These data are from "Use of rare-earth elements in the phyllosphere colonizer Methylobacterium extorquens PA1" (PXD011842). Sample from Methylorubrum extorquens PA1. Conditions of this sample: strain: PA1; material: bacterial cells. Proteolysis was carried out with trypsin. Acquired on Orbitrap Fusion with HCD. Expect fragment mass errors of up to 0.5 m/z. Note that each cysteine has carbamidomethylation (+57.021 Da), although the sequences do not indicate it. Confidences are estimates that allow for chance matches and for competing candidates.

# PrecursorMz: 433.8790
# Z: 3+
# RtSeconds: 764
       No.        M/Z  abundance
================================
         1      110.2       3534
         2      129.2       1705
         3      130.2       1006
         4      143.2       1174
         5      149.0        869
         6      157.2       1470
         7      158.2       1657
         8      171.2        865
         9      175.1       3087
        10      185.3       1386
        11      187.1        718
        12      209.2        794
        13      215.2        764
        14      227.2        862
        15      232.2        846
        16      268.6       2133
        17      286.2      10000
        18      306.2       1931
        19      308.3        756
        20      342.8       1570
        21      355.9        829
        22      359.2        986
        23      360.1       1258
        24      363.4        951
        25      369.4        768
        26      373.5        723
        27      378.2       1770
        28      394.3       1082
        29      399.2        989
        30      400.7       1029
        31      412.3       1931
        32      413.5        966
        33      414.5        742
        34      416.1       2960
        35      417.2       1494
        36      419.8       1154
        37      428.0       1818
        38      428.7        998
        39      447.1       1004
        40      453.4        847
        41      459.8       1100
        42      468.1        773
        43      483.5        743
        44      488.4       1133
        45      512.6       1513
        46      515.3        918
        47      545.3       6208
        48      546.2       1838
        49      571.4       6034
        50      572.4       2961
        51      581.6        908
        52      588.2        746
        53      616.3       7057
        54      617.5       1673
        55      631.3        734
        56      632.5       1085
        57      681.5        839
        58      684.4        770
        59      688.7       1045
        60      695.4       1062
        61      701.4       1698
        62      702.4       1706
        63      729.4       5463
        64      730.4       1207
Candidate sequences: {"SRDADALHQMR": "99%"}
Chemical formula: C51H86N20O18S | Mass error: +0.2 ppm | Explained intensity: 55% | Cleavages seen: 6 of 10 | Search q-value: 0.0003 | Precursor neutral mass: 1298.615 Da | Residues the ladder does not order: S1-D3, A4-D5, H8-Q9
Marked peaks:
ion	m/z
y4(2+)	286.2
b6	616.3
b5	545.3
y4	571.4
b7	729.4
imm H	110.2
y1	175.1
y4 iso1	572.4
y2	306.2
b5 iso1	546.2
parent-H2O(3+)	428.0
y6(2+)	378.2
b6 iso1	617.5
y1-NH3	158.2
y5(2+)	342.8
b7 iso1	730.4
b3	359.2
b2-NH3	227.2
y5	684.4
y6-H2O(2+)	369.4